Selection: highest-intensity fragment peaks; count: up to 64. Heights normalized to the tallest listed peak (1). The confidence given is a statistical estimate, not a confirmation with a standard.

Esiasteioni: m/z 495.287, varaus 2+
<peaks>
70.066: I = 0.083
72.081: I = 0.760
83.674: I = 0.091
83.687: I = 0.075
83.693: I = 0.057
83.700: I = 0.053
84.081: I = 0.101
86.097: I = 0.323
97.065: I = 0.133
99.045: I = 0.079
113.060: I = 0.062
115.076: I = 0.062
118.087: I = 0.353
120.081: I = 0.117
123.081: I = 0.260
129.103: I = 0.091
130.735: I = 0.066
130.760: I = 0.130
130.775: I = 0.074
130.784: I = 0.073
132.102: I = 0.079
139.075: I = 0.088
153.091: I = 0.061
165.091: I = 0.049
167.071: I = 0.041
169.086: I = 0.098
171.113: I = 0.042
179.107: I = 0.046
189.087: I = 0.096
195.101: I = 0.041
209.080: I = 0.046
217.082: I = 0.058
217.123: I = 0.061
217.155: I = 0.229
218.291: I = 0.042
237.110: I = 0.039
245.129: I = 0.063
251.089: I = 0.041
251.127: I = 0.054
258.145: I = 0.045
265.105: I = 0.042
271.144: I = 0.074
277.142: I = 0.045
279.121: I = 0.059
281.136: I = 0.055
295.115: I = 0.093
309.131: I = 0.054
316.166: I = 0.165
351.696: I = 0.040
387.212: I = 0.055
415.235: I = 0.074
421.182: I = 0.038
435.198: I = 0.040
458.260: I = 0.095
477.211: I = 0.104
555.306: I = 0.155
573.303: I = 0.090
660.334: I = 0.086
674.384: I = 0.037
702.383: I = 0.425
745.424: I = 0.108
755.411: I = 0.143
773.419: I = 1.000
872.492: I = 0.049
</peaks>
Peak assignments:
118.087 y1 +V
217.155 y2 +V
258.145 b2 +KE
458.260 b4 +SI
555.306 b5 +P
702.383 b6 +F
351.696 b6++
773.419 b7 +A
387.212 b7++
872.492 b8 +V
755.411 b7-H2O
674.384 a6
745.424 a7
171.113 int. AV
189.087 int. ES-CO
217.082 int. ES
245.129 int. PF
316.166 int. PFA
415.235 int. PFAV
70.066 immonium P
72.081 immonium V
84.081 immonium K-NH3
86.097 immonium L/I
120.081 immonium F
Call: KESIPFAVV
ID confidence: confident, 99%
Mods: none; Chemical formula: C47H76N10O13; Calculated monoisotopic mass: 988.5593 Da; Share of listed intensity explained: 62%; Protein match: Septin-1 (SEPTIN1, Q8WYJ6); Location: 225-233; Taxon: Homo sapiens

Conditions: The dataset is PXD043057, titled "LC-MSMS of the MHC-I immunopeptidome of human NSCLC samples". Organism: Homo sapiens. Sample conditions: material: lung tumor tissue; clinical group: non-small cell lung carcinoma; extract: MHC class I immunoprecipitation (W6/32), eluted peptides. No digest: the peptides were measured without adding a protease. Data were collected on orbitrap.